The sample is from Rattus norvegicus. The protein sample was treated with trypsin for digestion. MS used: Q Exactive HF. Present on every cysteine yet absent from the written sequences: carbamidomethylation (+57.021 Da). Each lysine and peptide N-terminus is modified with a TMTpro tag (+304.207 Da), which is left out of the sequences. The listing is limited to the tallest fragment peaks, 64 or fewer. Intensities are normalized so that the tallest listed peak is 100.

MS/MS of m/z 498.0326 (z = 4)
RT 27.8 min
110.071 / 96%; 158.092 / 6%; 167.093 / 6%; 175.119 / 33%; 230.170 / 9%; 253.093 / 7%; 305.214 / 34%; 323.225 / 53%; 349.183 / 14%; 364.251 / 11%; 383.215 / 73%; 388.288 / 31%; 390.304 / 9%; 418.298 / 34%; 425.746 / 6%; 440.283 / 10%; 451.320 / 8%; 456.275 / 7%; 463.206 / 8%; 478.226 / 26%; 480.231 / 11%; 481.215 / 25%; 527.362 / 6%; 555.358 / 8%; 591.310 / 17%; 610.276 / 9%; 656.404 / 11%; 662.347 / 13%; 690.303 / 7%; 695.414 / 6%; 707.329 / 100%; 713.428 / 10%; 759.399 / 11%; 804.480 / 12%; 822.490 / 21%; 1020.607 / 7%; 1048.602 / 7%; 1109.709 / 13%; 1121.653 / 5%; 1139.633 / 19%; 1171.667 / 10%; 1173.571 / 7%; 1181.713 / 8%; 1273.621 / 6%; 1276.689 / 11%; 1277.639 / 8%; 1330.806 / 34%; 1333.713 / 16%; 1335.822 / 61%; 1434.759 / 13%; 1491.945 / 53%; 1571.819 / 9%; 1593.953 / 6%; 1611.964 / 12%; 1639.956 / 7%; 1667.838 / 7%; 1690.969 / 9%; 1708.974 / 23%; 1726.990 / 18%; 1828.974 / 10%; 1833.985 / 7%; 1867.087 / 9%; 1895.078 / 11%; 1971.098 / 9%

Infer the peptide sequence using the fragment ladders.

The precursor, m/z 498.0326 with charge state 4+, has neutral mass 1988.101 Da.

Reading from the C-terminal end, the y series starts at water plus a proton (19.018):
y1 175.119: +156.101 = R
y3 463.206: +288.087 = a gap, perhaps C(+57.02) + Q
y4 610.276: +147.070 = F
y5 707.329: +97.053 = P
y6 1139.633: +432.304 = K(+304.21)
y7 1276.689: +137.056 = H
y8 1333.713: +57.024 = G
y9 1434.759: +101.046 = T
y10 1571.819: +137.060 = H
How far from the last y ion to MH+? 417.29 = L/I with the terminal +304.21

b ladder, starting at 1.007 for a proton, read from the N-terminus:
b1 418.298: +417.291 = L/I with the terminal +304.21
b2 555.358: +137.060 = H
b3 656.404: +101.046 = T
b4 713.428: +57.024 = G

Putting the steps together: LHTGHKPF{288.087}R. This is not a full sequence. Mass does not tell L from I, so L stands for either.

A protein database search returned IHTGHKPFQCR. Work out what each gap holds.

The gap of 288.087 is QC[Carbamidomethyl], calculated 288.089.
Calculated mass 1988.102 Da; observed 1988.101 Da.

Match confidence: firm, 99%
Matched peaks:
| m/z | ion |
|---|---|
| 110.071 | imm(H) |
| 158.092 | y1-NH3 |
| 175.119 | y1 |
| 305.214 | intact tag |
| 390.304 | a1 |
| 418.298 | b1 |
| 425.746 | b5++ |
| 463.206 | y3 |
| 527.362 | a2 |
| 555.358 | b2 |
| 610.276 | y4 |
| 656.404 | b3 |
| 690.303 | y5-NH3 |
| 695.414 | b4-H2O |
| 707.329 | y5 |
| 713.428 | b4 |
| 1139.633 | y6 |
| 1276.689 | y7 |
| 1333.713 | y8 |
| 1434.759 | y9 |
| 1571.819 | y10 |